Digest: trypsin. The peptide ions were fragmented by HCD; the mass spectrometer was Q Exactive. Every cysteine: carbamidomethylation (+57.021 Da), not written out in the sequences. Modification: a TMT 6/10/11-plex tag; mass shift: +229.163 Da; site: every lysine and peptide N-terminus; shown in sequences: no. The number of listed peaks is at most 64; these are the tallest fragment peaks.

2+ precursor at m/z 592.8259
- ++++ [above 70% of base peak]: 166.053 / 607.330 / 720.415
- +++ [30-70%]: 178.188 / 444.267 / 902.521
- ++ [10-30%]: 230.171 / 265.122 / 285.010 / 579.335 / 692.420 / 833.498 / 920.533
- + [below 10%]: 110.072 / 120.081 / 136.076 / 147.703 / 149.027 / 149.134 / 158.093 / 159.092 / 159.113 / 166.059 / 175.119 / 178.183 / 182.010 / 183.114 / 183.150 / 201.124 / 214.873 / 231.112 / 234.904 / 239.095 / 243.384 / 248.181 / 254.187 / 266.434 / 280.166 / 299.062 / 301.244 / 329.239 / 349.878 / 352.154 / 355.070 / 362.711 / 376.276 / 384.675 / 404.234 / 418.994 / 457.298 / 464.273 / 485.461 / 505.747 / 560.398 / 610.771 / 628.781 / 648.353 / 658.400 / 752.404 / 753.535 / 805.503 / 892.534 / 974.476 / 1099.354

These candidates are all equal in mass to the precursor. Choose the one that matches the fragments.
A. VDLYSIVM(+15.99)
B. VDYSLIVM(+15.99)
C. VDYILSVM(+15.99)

Option C: VDYILSVM(+15.99). Ion types: b and y; matched: 6 for A, 6 for B and 9 for C.

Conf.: 99%
Peak annotations:
136.076: Imm-Y
166.053: y1
201.124: y2-CH4SO
230.171: cleaved tag
265.122: y2
301.244: a1
329.239: b1
352.154: y3
444.267: b2
579.335: a3
607.330: b3
692.420: a4
720.415: b4
805.503: a5
833.498: b5
892.534: a6
902.521: b6-H2O
920.533: b6